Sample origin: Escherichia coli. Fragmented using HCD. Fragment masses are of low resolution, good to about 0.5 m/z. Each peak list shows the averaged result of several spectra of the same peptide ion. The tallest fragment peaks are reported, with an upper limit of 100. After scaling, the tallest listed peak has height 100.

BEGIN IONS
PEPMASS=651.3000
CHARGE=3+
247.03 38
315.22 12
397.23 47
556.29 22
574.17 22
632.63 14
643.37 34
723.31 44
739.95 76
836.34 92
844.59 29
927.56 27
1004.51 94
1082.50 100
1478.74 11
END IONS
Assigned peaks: 723.31 -> y(6), 836.34 -> y(7) +I, 1082.50 -> y(9) +FV, 1478.74 -> y(13), 739.95 -> y(13) 2+, 247.03 -> b(2) +DM, 844.59 -> y(16)-H2O 2+
Putative IDs:
1. DMGGLPDALFVIDADHEH	high
Modifications: none; Calculated mass: 1950.8782 Da; Backbone bonds with an ion: 5 of 17; Protein: Small ribosomal subunit protein uS2 (rpsB, P0A7V0); Organism: Escherichia coli